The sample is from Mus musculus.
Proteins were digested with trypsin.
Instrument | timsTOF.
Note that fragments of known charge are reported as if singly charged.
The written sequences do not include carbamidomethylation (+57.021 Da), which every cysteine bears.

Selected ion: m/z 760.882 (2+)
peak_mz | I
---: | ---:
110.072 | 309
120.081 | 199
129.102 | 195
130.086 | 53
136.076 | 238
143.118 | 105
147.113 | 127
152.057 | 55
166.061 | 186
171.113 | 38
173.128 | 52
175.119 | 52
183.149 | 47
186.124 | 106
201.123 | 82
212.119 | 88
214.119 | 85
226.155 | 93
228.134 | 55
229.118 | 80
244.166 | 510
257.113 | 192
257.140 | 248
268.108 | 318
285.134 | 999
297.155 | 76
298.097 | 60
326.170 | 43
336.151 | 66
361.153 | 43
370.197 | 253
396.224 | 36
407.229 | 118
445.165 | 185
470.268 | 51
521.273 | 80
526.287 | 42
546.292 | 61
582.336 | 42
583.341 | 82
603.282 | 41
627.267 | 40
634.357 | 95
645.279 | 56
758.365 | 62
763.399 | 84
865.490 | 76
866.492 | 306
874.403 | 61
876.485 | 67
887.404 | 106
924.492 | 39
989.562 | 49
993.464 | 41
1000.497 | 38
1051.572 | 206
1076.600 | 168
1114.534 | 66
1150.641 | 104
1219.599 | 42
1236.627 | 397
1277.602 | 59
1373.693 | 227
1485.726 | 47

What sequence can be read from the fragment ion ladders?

The precursor ion (m/z 760.882, charge 2+) has a neutral mass of 1519.749 Da.

The y ladder begins at 19.018 (water plus a proton) and is read from the C-terminus:
y1 147.113: +128.095 = K
y2 244.166: +97.053 = P
y3 407.229: +163.063 = Y
y4 521.273: +114.044 = N
y5 634.357: +113.084 = L/I
y6 763.399: +129.042 = E
y7 876.485: +113.086 = L/I
y8 989.562: +113.077 = L/I
y9 1076.600: +87.038 = S
y10 1236.627: +160.027 = C(+57.02)
y11 1373.693: +137.066 = H
How far from the last y ion to MH+? 147.06 = F

b series, read from the N-terminus, beginning at a proton (1.007):
b2 285.134: +284.127 = a gap consistent with F + H
b3 445.165: +160.031 = C(+57.02)
b5 645.279: +200.114 = a gap consistent with L/I + S, or T + V
b6 758.365: +113.086 = L/I
b7 887.404: +129.039 = E
b8 1000.497: +113.093 = L/I
b9 1114.534: +114.037 = N
b10 1277.602: +163.068 = Y
Beyond the last b ion, up to the whole peptide (MH+, less water): 225.14 = a gap consistent with K + P

Peptide match FHCSLLELNYPK; calc. mass 1519.749 Da. The masses do not tell L from I, so that choice is not read from the ladders.

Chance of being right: 99%
Peak identities: b2 (285.134), y2 (244.166), y10 (1236.627), Imm-H (110.072), a2 (257.140), Imm-Y (136.076), y11 (1373.693), Imm-F (120.081), y1-H2O (129.102), b3 (445.165), y9 (1076.600), y1 (147.113), y3 (407.229), b7 (887.404), y5 (634.357), y2-H2O (226.155), y6 (763.399), SL internal (201.123), y4 (521.273), y7 (876.485), b9 (1114.534), b6 (758.365), HC internal (298.097), b10 (1277.602), b5 (645.279), LN internal (228.134), y1-NH3 (130.086), SL-CO internal (173.128), y8 (989.562), CSL internal (361.153), y10-NH3 (1219.599), b5-H2O (627.267), b8 (1000.497)